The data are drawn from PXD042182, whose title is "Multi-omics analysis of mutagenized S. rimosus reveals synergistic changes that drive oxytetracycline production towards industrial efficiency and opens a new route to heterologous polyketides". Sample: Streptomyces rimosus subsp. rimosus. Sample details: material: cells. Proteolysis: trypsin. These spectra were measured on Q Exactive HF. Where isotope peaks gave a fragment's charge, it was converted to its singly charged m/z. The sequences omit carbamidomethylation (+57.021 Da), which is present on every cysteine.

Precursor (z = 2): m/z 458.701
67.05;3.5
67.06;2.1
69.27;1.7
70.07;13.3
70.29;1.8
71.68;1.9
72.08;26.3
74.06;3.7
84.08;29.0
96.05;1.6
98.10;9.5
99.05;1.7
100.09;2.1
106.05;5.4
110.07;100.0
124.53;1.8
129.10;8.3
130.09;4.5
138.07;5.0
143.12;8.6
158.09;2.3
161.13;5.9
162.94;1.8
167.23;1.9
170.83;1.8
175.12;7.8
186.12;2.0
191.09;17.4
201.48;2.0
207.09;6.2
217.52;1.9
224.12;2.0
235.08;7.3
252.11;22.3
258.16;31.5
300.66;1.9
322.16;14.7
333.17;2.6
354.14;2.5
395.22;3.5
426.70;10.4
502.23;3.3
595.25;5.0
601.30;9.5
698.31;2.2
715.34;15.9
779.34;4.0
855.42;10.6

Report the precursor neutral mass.
From (m/z − 1.00728) × 2 we get 915.387 Da.

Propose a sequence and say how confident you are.
1) HNVEDM[Oxidation]R, 0.98

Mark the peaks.
175.12: y_1
322.16: y_2
779.34: y_6
252.11: b_2
595.25: b_5
158.09: y_1-NH3
258.16: y_2-CH4SO
502.23: y_4-CH4SO
601.30: y_5-CH4SO
715.34: y_6-CH4SO
235.08: b_2-NH3
333.17: b_3-H2O
224.12: a_2
426.70: p-CH4SO++
72.08: immonium V
110.07: immonium H

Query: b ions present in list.
b2 and b5.

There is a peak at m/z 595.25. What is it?
Identity of m/z 595.25: b_5 - the first 5 residues (HNVED), charge 1+.

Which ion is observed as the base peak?
You are looking at immonium H at m/z 110.07, which corresponds to the immonium ion of histidine.